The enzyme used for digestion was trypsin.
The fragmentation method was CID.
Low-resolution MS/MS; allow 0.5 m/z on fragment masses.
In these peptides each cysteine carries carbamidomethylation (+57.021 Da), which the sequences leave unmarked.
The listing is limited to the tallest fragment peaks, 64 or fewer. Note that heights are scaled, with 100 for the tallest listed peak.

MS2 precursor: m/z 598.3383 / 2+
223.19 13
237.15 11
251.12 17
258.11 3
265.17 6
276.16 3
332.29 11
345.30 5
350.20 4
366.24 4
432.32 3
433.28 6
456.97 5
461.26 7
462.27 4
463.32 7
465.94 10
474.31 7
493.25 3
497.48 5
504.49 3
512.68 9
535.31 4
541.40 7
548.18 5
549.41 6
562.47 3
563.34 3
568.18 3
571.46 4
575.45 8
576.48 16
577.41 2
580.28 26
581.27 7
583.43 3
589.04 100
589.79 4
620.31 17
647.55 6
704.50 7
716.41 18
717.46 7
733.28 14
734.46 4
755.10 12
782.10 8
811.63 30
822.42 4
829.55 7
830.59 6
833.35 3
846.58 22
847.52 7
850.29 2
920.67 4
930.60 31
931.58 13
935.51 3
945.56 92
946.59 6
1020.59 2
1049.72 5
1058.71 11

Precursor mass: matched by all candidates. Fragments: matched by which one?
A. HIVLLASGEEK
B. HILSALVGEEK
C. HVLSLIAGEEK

A = HIVLLASGEEK. The number of matched b and y ions is 16 for A, 9 for B and 11 for C.

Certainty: 0.99
Peak assignments: 223.19 a2, 251.12 b2, 258.11 y2-H2O, 276.16 y2, 332.29 b3-H2O, 350.20 b3, 463.32 b4, 549.41 y5, 576.48 b5, 577.41 b5 iso1, 589.04 precursor-H2O 2+, 620.31 y6, 647.55 b6, 716.41 b7-H2O or y7-NH3, 733.28 y7, 829.55 y8-NH3, 846.58 y8, 847.52 y8 iso1, 920.67 b9, 945.56 y9, 946.59 y9 iso1, 1049.72 b10, 1058.71 y10